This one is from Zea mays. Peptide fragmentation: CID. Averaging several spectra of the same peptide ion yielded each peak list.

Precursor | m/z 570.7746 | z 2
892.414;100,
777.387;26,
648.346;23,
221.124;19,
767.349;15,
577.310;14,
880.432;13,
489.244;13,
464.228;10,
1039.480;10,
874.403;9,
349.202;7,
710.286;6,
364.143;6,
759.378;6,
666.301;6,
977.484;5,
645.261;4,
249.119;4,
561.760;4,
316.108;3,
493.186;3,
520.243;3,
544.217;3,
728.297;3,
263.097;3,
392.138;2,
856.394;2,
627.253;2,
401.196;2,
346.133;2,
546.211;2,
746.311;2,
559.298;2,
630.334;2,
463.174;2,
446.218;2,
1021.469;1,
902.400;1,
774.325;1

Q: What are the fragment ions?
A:
349.202,y3
464.228,y4
577.310,y5
648.346,y6
777.387,y7
892.414,y8
1039.480,y9
520.243,y9^2
249.119,b2
364.143,b3
493.186,b4
446.218,y4-H2O
559.298,y5-H2O
630.334,y6-H2O
759.378,y7-H2O
874.403,y8-H2O
1021.469,y9-H2O
346.133,b3-H2O
546.211,b5-H2O
774.325,b7-H2O
221.124,a2
561.760,prec-H2O^2
263.097,int. FD
316.108,int. DEA
392.138,int. FDE
401.196,int. ALDT
463.174,int. FDEA

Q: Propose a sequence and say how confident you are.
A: {"TFDEALDTTK": "99%"}

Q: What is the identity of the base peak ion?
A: Assignment for m/z 892.414: y8, i.e. the last 8 residues (DEALDTTK), charge 1+.

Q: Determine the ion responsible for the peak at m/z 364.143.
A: That peak, m/z 364.143, is b3: the first 3 residues (TFD), charge 1+.

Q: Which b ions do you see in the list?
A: b2, b3 and b4.